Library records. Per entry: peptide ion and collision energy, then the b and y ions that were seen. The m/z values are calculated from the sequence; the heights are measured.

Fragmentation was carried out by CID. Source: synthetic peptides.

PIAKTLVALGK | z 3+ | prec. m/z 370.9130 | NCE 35
147.113/4 (y1)|159.113/1 (y3 2+)|194.631/2 (y4 2+)|204.134/12 (y2)|205.642/2 (b4 2+)|211.144/20 (b2)|244.166/3 (y5 2+)|256.166/4 (b5 2+)|
282.181/10 (b3)|300.708/9 (y6 2+)|312.708/21 (b6 2+)|317.218/20 (y3)|351.231/5 (y7 2+)|362.242/26 (b7 2+)|388.255/79 (y4)|397.760/6 (b8 2+)|
410.276/39 (b4)|415.279/6 (y8 2+)|450.797/100 (y9 2+)|454.302/7 (b9 2+)|482.813/3 (b10 2+)|487.324/65 (y5)|507.340/66 (y10 2+)|511.324/4 (b5)|
600.408/13 (y6)|624.408/4 (b6)|701.456/14 (y7)|723.476/2 (b7)|794.513/3 (b8)|829.551/1 (y8)|900.588/1 (y9)

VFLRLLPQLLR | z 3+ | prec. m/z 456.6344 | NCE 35
144.605/1 (y2 2+)|175.119/1 (y1)|201.147/1 (y3 2+)|247.144/10 (b2)|258.668/1 (b4 2+)|265.176/1 (y4 2+)|288.203/4 (y2)|313.703/71 (y5 2+)|
315.210/5 (b5 2+)|360.228/1 (b3)|370.245/2 (y6 2+)|371.752/42 (b6 2+)|401.287/10 (y3)|420.279/5 (b7 2+)|426.787/1 (y7 2+)|484.308/7 (b8 2+)|
504.837/5 (y8 2+)|516.329/3 (b4)|529.346/8 (y4)|540.850/4 (b9 2+)|561.380/100 (y9 2+)|597.392/1 (b10 2+)|626.398/64 (y5)|629.413/6 (b5)|
634.914/11 (y10 2+)|739.482/1 (y6)|742.497/29 (b6)|839.550/1 (b7)|852.567/1 (y7)|967.609/1 (b8)|1080.693/1 (b9)

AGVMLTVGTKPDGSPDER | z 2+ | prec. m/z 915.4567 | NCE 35
304.162/24 (y2)|359.175/5 (b4)|419.188/3 (y3)|472.259/5 (b5)|516.241/9 (y4)|528.299/6 (b11 2+)|551.262/2 (y10 2+)|573.307/5 (b6)|
603.273/5 (y5)|614.324/1 (b13 2+)|629.307/3 (y12 2+)|660.295/76 (y6)|672.375/8 (b7)|679.831/9 (y13 2+)|706.366/2 (b15 2+)|729.396/6 (b8)|
736.373/8 (y14 2+)|763.880/1 (b16 2+)|775.322/6 (y7)|801.893/19 (y15 2+)|828.401/1 (b17 2+)|830.444/7 (b9)|851.427/34 (y16 2+)|872.374/100 (y8)|
958.539/12 (b10)|1000.469/24 (y9)|1055.592/2 (b11)|1101.517/17 (y10)|1158.539/71 (y11)|1170.619/63 (b12)|1227.640/1 (b13)|1257.607/23 (y12)|
1314.672/4 (b14)|1358.655/17 (y13)|1411.725/1 (b15)|1471.739/3 (y14)|1526.752/49 (b16)|1602.779/1 (y15)|1655.795/6 (b17)|1701.848/1 (y16)

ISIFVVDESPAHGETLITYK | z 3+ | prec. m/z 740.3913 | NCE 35
310.176/1 (y2)|314.207/2 (b3)|319.200/1 (y5 2+)|411.224/1 (y3)|434.245/1 (y7 2+)|461.276/3 (b4)|524.308/1 (y4)|531.285/2 (y9 2+)|
560.344/8 (b5)|566.803/1 (y10 2+)|615.330/20 (y11 2+)|637.392/1 (y5)|648.335/2 (b12 2+)|658.846/12 (y12 2+)|659.413/13 (b6)|723.367/16 (y13 2+)|
774.440/3 (b7)|780.881/26 (y14 2+)|791.891/1 (b15 2+)|830.415/62 (y15 2+)|848.433/1 (b16 2+)|867.482/2 (y7)|879.949/40 (y16 2+)|903.482/3 (b8)|
924.504/3 (y8)|953.483/100 (y17 2+)|955.499/3 (b18 2+)|990.514/3 (b9)|1010.025/51 (y18 2+)|1053.541/23 (y19 2+)|1061.563/1 (y9)|1087.567/1 (b10)|
1132.600/1 (y10)|1158.604/1 (b11)|1229.652/1 (y11)|1295.663/1 (b12)|1316.684/1 (y12)|1352.684/1 (b13)|1445.727/1 (y13)|1481.727/1 (b14)|
1582.775/1 (b15)|1659.822/1 (y15)

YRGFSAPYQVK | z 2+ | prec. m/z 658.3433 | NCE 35
246.181/15 (y2)|320.172/11 (b2)|341.669/1 (b6 2+)|374.240/5 (y3)|377.193/1 (b3)|390.195/28 (b7 2+)|396.716/1 (y7 2+)|470.250/1 (y8 2+)|
471.727/15 (b8 2+)|498.761/1 (y9 2+)|524.262/7 (b4)|535.756/33 (b9 2+)|537.303/6 (y4)|576.812/9 (y10 2+)|585.291/17 (b10 2+)|611.294/14 (b5)|
634.356/47 (y5)|682.331/93 (b6)|705.393/7 (y6)|779.383/6 (b7)|792.425/11 (y7)|939.493/3 (y8)|942.447/45 (b8)|996.515/28 (y9)|
1070.505/100 (b9)|1152.616/2 (y10)|1169.574/64 (b10)

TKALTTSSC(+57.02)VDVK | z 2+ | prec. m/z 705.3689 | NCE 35
230.150/20 (b2)|246.181/34 (y2)|301.187/19 (b3)|352.203/4 (b7 2+)|354.173/4 (y6 2+)|361.208/8 (y3)|414.271/26 (b4)|448.213/8 (y8 2+)|
460.277/20 (y4)|515.319/44 (b5)|525.268/10 (b10 2+)|555.279/18 (y10 2+)|582.782/11 (b11 2+)|616.366/40 (b6)|620.307/17 (y5)|632.316/16 (b12 2+)|
654.845/28 (y12 2+)|707.339/1 (y6)|790.430/4 (b8)|794.371/46 (y7)|895.419/63 (y8)|950.461/6 (b9)|996.467/100 (y9)|1049.530/12 (b10)|
1109.551/50 (y10)|1164.557/94 (b11)|1180.588/99 (y11)|1263.625/33 (b12)

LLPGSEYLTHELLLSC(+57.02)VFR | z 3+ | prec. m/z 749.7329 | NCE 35
211.132/1 (y3 2+)|227.175/3 (b2)|322.187/3 (y2)|324.228/1 (b3)|381.250/1 (b4)|391.205/1 (y6 2+)|421.256/1 (y3)|447.747/1 (y7 2+)|
468.282/1 (b5)|504.289/1 (y8 2+)|556.293/1 (b10 2+)|581.286/7 (y4)|597.324/1 (b6)|620.814/7 (b11 2+)|637.340/10 (y10 2+)|668.318/22 (y5)|
677.356/16 (b12 2+)|687.864/3 (y11 2+)|733.898/26 (b13 2+)|744.406/1 (y12 2+)|760.388/1 (b7)|781.403/11 (y6)|790.440/13 (b14 2+)|825.937/3 (y13 2+)|
833.956/7 (b15 2+)|873.472/1 (b8)|890.459/1 (y14 2+)|894.487/7 (y7)|913.971/2 (b16 2+)|933.975/1 (y15 2+)|962.485/3 (y16 2+)|963.506/12 (b17 2+)|
974.519/1 (b9)|1007.571/1 (y8)|1011.012/100 (y17 2+)|1037.040/10 (b18 2+)|1067.554/1 (y18 2+)|1111.578/1 (b10)|1136.613/1 (y9)|1240.621/1 (b11)|
1273.672/1 (y10)|1353.705/2 (b12)|1466.789/1 (b13)|1579.873/1 (b14)|1650.867/1 (y13)